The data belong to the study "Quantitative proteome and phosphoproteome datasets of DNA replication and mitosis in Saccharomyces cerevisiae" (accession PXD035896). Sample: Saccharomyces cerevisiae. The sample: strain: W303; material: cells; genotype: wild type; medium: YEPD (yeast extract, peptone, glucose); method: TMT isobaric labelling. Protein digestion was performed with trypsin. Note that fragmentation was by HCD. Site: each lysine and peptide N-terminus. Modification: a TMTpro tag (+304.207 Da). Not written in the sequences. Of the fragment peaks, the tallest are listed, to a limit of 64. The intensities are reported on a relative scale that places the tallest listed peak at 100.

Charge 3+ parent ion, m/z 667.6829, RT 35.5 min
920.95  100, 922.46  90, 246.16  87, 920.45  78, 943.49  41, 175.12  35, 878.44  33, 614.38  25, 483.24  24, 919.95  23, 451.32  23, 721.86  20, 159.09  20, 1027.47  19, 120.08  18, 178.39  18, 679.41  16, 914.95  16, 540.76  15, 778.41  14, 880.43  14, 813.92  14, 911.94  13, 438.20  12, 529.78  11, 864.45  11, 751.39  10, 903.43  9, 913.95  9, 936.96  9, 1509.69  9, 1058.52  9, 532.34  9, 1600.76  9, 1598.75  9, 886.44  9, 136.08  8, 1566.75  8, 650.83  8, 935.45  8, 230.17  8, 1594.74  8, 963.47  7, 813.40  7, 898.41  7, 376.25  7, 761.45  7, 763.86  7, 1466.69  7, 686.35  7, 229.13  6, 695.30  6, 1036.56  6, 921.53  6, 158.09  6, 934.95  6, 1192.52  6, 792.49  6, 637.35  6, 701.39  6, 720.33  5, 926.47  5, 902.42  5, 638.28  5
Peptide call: AVGFIEDNQAAIAEAR and a sodium ion in place of a proton (+21.982 Da), position not fixed by the fragments
Probability: 90%
Not ruled out: n/a
Protein match: ATP-dependent 6-phosphofructokinase (PFK2, A6ZMR7)
Protein positions: 875-890
Species: Saccharomyces cerevisiae
Assignments: 246.16 (y2); 943.49 (y9); 175.12 (y1); 120.08 (Imm-F); 679.41 (b4); 540.76 (y10^2); 1509.69 (y14-17); 532.34 (b3); 813.40 (y15^2); 376.25 (b1); 763.86 (y14^2); 229.13 (y2-17); 921.53 (b6); 158.09 (y1-17); 1192.52 (y11-17); 792.49 (b5); 701.39 (y7); 926.47 (y9-17)